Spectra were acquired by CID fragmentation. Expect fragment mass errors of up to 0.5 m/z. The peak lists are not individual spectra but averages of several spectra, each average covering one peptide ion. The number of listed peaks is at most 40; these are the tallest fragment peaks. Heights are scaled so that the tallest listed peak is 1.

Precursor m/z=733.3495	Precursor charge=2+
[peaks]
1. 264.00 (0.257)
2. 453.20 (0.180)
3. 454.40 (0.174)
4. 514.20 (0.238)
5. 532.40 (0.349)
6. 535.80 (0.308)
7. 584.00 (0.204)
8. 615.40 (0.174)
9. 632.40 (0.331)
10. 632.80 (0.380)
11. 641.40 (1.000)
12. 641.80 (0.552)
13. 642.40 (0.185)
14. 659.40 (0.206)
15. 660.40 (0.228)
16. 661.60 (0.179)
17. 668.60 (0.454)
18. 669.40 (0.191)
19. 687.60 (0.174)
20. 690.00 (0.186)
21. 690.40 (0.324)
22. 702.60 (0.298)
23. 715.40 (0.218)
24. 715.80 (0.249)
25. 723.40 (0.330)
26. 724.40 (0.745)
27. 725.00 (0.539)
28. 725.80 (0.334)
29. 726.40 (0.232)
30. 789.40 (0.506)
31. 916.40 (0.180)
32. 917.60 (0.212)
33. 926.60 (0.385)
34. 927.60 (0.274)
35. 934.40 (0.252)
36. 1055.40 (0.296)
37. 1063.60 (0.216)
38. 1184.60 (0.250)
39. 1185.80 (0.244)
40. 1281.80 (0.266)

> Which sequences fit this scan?
SPPEEHSAVEQQK
How sure: 0.99

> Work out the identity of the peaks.
514.20: y4-H2O+; 532.40: y4+; 584.00: y10-H2O++; 641.40: y11++; 659.40: b6-H2O+; 660.40: b12++ or b6-NH3+; 690.00: y12++; 702.60: y6+; 724.40: prec-H2O++; 789.40: y7+; 916.40: b9-H2O+; 926.60: y8+; 927.60: y8+ isotope; 934.40: b9+; 1055.40: y9+; 1063.60: b10+; 1184.60: y10+; 1281.80: y11+